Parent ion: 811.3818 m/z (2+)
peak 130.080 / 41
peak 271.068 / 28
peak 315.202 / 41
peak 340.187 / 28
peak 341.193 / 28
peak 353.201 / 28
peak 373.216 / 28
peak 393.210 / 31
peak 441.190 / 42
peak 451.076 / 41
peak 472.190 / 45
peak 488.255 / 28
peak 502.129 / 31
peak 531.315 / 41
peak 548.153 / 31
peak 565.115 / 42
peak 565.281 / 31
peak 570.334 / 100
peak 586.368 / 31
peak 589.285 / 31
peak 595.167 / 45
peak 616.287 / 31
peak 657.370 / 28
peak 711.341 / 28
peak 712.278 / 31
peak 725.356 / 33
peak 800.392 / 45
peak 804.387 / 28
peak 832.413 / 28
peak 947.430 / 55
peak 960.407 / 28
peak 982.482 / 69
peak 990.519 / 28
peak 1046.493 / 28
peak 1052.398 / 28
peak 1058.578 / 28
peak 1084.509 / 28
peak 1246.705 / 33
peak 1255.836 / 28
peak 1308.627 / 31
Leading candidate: ISLFDVM[Oxidation]DDPSAPAK - 90%
PTMs: oxidation on M7 | Elemental formula: C71H112N16O25S | Calculated monoisotopic mass: 1620.7705 Da | Precursor error: -13.2 ppm | Matched intensity: 23% | Cleavages seen: 6 of 14 | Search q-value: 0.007 | Neutral mass: 1620.749 Da
Peaks accounted for:
y_3: 315.202
y_6: 570.334
y_8: 800.392
y_9: 947.430
y_10: 1046.493
y_13++: 711.341
b_6-H2O: 657.370

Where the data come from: Taxon: Arabidopsis thaliana. Protein digestion was performed with trypsin. Spectrometer: TripleTOF 5600.